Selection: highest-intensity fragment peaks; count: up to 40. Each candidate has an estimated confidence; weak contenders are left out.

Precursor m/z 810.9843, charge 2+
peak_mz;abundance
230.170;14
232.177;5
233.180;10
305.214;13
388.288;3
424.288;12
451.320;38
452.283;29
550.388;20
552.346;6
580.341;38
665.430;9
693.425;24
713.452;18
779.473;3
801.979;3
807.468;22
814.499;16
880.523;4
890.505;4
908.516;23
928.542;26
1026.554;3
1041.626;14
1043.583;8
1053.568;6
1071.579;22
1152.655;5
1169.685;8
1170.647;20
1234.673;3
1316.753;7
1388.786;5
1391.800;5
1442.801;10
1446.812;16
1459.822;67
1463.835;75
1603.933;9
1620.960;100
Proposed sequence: (tmtpro)-FQINTYVK(tmtpro)
Match confidence: almost certain, 99%
Calculated mass: 1619.9532 Da
Error: +0.5 ppm
Matched intensity: 67%
Bonds covered: 7 of 7
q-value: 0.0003
Taxon: Rattus norvegicus
Precursor neutral mass: 1619.954 Da
Order not shown by the fragments: none
Peak assignments:
305.214	cleaved tag
424.288	a1
451.320	y1
452.283	b1
550.388	y2
552.346	a2
580.341	b2
665.430	a3
693.425	b3
713.452	y3
779.473	a4
801.979	precursor-18(2+)
807.468	b4
814.499	y4
880.523	a5
890.505	b5-18
908.516	b5
928.542	y5
1041.626	y6
1043.583	a6
1053.568	b6-18
1071.579	b6
1169.685	y7
1170.647	b7
1620.960	precursor

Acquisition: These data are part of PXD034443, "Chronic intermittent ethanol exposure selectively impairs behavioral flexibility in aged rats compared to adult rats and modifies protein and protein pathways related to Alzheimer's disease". In terms of species, the sample is from Rattus norvegicus. Proteins were subjected to digestion with trypsin. Instrument of acquisition: Q Exactive HF.